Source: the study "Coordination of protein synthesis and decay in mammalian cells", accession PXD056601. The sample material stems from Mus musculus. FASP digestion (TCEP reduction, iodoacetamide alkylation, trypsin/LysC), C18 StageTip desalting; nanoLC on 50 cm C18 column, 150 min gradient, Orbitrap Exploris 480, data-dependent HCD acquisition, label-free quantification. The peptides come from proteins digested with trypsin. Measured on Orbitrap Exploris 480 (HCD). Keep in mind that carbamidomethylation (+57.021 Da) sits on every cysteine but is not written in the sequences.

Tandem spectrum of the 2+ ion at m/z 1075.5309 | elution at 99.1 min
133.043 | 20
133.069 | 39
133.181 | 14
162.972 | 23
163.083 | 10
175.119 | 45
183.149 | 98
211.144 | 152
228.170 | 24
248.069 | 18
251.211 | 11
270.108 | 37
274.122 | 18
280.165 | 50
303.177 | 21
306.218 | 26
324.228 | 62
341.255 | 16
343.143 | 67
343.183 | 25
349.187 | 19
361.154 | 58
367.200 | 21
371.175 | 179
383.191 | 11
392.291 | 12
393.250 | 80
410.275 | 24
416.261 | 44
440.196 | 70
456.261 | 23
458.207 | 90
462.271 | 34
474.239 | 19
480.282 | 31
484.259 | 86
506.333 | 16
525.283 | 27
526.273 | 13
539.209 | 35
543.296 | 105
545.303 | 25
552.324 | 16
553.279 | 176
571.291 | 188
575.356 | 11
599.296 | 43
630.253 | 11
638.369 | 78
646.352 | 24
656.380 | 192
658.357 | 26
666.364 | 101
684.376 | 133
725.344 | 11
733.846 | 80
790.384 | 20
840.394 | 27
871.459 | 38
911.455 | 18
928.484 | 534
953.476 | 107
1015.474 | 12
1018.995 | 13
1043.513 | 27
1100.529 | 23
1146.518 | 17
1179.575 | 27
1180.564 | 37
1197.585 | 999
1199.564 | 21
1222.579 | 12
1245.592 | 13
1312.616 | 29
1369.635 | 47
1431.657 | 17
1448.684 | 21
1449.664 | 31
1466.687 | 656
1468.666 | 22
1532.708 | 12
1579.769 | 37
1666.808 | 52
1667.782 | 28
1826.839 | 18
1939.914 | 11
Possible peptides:
1. LPLCSLPGDPGDGPQTELQR | firm
Formula: C91H148N26O32S
Error: -0.1 ppm
Explained intensity: 85%
Bonds covered: 18 of 19
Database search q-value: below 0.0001
Protein match: Ataxin-7-like protein 3B (Atxn7l3b, Q3UD01)
Taxon: Mus musculus
Precursor neutral mass: 2149.047 Da
Assignments: 175.12: y1 | 303.18: y2 | 416.26: y3 | 545.30: y4 | 646.35: y5 | 871.46: y7 | 928.48: y8 | 1043.51: y9 | 1100.53: y10 | 1197.59: y11 | 599.30: y11++ | 1312.62: y12 | 1369.64: y13 | 1466.69: y14 | 733.85: y14++ | 1579.77: y15 | 790.38: y15++ | 1666.81: y16 | 1826.84: y17 | 1939.91: y18 | 1019.00: y19++ | 211.14: b2 | 324.23: b3 | 484.26: b4 | 571.29: b5 | 684.38: b6 | 953.48: b9 | 1222.58: b12 | 911.46: y8-NH3 | 1179.58: y11-H2O | 1180.56: y11-NH3 | 1448.68: y14-H2O | 1449.66: y14-NH3 | 306.22: b3-H2O | 553.28: b5-H2O | 666.36: b6-H2O | 183.15: a2 | 456.26: a4 | 543.30: a5 | 656.38: a6 | 248.07: int. CS | 270.11: int. PGD | 274.12: int. LC | 343.14: int. LCS-H2O | 361.15: int. LCS | 371.18: int. PLC | 383.19: int. LPGD | 458.21: int. PLCS | 474.24: int. LCSL | 539.21: int. PGDPGD | 133.04: immonium C(cam)